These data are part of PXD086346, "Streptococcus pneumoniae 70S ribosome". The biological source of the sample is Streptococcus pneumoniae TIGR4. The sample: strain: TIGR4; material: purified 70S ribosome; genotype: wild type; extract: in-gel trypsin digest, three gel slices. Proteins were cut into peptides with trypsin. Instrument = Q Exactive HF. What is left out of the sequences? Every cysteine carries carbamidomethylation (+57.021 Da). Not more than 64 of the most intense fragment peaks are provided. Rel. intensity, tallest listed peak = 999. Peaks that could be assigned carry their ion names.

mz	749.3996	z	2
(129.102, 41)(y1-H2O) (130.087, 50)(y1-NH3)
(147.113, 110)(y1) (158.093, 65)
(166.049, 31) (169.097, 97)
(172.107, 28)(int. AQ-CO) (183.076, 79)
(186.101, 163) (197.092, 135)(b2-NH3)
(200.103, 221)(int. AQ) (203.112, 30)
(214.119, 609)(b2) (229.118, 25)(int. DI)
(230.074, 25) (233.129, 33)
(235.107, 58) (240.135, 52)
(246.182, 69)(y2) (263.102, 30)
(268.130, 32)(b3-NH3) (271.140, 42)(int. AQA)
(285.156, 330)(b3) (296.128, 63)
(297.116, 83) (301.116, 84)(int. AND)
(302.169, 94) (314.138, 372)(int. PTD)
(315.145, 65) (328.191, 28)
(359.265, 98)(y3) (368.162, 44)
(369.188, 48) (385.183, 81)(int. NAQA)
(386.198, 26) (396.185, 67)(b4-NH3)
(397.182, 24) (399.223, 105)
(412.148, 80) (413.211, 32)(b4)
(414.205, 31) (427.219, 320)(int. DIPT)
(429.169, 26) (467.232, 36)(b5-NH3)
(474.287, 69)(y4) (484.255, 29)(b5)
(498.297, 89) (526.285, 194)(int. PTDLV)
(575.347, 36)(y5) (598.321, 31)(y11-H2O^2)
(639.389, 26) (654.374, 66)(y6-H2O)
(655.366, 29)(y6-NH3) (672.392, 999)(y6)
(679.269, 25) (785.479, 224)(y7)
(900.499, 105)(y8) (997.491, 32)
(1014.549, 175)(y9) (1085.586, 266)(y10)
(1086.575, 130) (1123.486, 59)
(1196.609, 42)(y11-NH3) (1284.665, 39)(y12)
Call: VNAQANDIPTDLVK
How sure: firm, 99%
PTMs: none
Monoisotopic mass: 1496.7835 Da
Bonds covered: 12 of 13
Protein: Penicillin-binding protein 1A (ponA, Q04707)
Location: 72-85
Organism: Streptococcus pneumoniae
Neutral mass: 1496.785 Da
Order not shown by the fragments: V1-N2